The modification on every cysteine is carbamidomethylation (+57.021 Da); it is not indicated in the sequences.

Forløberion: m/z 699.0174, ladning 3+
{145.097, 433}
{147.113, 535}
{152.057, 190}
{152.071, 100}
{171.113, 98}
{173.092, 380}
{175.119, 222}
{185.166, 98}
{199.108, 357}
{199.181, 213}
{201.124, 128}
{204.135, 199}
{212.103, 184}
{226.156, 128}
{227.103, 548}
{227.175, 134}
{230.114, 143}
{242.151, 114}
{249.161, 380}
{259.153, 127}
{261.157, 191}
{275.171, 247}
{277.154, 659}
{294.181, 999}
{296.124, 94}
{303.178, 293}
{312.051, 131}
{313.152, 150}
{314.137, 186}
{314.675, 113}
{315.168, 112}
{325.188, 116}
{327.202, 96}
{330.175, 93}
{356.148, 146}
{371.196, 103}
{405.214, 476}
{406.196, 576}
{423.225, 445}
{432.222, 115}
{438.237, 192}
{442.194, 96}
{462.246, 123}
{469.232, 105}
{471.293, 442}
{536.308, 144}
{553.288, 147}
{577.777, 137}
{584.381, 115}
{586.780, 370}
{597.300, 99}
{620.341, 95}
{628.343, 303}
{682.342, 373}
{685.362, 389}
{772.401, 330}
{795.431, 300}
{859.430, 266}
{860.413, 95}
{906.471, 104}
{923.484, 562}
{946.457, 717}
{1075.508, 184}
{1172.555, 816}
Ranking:
#1 TPKPEELQPESSSGPVEQR, confident, 99%
PTMs: none | Mass error: +3.5 ppm | Bond coverage: 15 of 18 | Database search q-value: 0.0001 | Residues whose order the peaks leave open: T1-P2, P4-E5, P15-V16
Fragment matches: y11 = 1172.555 | y9 = 946.457 | b5(2+) = 277.154 | b8 = 923.484 | int PE = 227.103 | y6 = 685.362 | b6 = 682.342 | y11(2+) = 586.780 | b2 = 199.108 | y7 = 772.401 | y5 = 628.343 | b7 = 795.431 | y2 = 303.178 | y8 = 859.430 | y1 = 175.119 | int PES = 314.137 | y10 = 1075.508 | int PEE = 356.148 | y11-H2O(2+) = 577.777 | int PK = 226.156 | b8(2+) = 462.246 | y3 = 432.222 | int LQ = 242.151 | y5(2+) = 314.675 | int PEEL = 469.232 | int ELQ = 371.196 | a2 = 171.113 | b3 = 327.202 | int QPES = 442.194 | int PES-H2O = 296.124

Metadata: Species in the dataset: Caenorhabditis elegans and Homo sapiens. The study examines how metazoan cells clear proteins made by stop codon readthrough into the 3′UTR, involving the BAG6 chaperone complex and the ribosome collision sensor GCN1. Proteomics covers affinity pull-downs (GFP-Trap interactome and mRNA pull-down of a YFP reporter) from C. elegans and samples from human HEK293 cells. Proteins were digested with trypsin. The fragmentation method was HCD, and the measurements were made on Q Exactive HF.